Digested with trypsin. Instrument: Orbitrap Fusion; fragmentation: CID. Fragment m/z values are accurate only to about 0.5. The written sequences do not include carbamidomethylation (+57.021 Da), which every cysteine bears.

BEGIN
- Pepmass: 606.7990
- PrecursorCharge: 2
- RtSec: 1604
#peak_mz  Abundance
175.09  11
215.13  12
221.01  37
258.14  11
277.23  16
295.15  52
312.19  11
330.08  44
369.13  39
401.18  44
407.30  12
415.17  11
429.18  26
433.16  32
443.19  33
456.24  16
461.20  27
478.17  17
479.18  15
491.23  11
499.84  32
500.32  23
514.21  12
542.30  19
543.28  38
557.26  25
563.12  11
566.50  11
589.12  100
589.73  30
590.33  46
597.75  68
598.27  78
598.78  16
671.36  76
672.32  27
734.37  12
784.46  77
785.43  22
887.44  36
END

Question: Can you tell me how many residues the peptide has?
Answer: Peptide length = 11 residues.

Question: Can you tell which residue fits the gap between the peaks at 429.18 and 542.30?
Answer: Delta = 113.12; match: leucine or isoleucine (L/I) (residue mass 113.08).

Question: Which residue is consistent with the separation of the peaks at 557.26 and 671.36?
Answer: gap=114.10; residue=asparagine (N); residue mass=114.04

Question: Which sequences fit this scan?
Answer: {"VDDVINTSGHR": "firm, 99%"}

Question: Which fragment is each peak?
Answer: 175.09 y1, 312.19 y2, 369.13 y3, 456.24 y4, 557.26 y5, 671.36 y6, 784.46 y7, 499.84 y9++, 215.13 b2, 330.08 b3, 429.18 b4, 542.30 b5, 401.18 a4, 597.75 parent-H2O++, 672.32 y6 M+1, 785.43 y7 M+1

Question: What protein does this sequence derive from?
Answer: Acetyl-coenzyme A synthetase (AB1Y20_000779, A0AB34K5T0), residues 576 to 586.

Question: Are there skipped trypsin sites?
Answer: The peptide contains none.

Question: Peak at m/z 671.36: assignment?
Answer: Ion y6 is the peak at m/z 671.36: the last 6 residues (NTSGHR), charge 1+.

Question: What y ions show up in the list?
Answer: y1, y2, y3, y4, y5, y6, y7 and y9.